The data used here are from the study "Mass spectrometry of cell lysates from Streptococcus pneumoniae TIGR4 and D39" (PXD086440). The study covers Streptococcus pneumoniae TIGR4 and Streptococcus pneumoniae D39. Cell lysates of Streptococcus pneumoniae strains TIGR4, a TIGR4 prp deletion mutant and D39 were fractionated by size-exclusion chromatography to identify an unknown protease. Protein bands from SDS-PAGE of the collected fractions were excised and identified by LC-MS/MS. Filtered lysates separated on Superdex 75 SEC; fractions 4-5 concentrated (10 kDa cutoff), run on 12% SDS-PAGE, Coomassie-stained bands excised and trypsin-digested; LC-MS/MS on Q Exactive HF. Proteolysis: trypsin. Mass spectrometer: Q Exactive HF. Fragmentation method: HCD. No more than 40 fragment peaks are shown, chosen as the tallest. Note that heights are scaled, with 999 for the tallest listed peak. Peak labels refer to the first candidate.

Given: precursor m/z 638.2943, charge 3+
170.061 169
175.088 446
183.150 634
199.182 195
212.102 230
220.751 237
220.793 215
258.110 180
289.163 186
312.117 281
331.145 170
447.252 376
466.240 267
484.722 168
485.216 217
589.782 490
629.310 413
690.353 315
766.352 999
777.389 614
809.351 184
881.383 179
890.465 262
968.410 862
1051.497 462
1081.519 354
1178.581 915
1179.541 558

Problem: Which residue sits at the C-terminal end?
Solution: Residue: arginine (R).

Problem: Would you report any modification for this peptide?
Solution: None to report.

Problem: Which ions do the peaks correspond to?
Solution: y4+ 466.240 | y5+ 629.310 | y6+ 766.352 | y7+ 881.383 | y8+ 968.410 | y8++ 484.722 | y9+ 1081.519 | y10+ 1178.581 | y10++ 589.782 | b3+ 331.145 | a2+ 175.088 | internal QE 258.110

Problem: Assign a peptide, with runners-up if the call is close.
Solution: AMQEAGFPISDHYSGFR, very high

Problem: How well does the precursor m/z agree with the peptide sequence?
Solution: The calculated value is m/z 638.2931, and the resulting error is +1.9 ppm.

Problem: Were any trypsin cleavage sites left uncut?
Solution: Count: 0.